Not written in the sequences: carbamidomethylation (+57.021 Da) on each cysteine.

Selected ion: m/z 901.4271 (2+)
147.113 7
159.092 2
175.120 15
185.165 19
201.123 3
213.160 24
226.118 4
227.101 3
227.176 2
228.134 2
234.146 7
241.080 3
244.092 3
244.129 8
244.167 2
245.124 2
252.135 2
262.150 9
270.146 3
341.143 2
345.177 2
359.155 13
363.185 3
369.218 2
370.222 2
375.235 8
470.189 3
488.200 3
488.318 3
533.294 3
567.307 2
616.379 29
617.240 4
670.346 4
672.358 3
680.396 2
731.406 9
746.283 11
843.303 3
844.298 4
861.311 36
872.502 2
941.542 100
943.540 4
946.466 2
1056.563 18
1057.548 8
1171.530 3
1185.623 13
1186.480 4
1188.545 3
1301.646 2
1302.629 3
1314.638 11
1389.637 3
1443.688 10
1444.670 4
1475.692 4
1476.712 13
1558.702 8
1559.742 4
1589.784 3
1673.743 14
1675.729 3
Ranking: {"KDDEEEDPLDQLISR": "99%"}
PTMs: none | Matched intensity: 69% | Protein match: Cytochrome c oxidase assembly factor 4 homolog, mitochondrial (COA4, Q9NYJ1) | Protein's organism: Homo sapiens | Observed mass: 1800.840 Da | Order taken from the database: P8-L9
Ions assigned:
175.120 → y1
201.123 → internal-IS
226.118 → b2-H2O
227.101 → b2-NH3
227.176 → internal-LI
244.092 → internal-DQ
244.129 → b2
245.124 → y2-NH3
262.150 → y2
341.143 → b3-H2O
359.155 → b3
375.235 → y3
470.189 → b4-H2O
488.200 → b4
488.318 → y4
616.379 → y5
617.240 → b5
680.396 → internal-PLDQLI
731.406 → y6
746.283 → b6
843.303 → b7-H2O
861.311 → b7
941.542 → y8
1056.563 → y9
1185.623 → y10
1186.480 → b10
1314.638 → y11
1443.688 → y12
1558.702 → y13
1673.743 → y14

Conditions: The sample analysed here came from Homo sapiens. The digestion used trypsin. For these measurements the instrument was Q Exactive HF.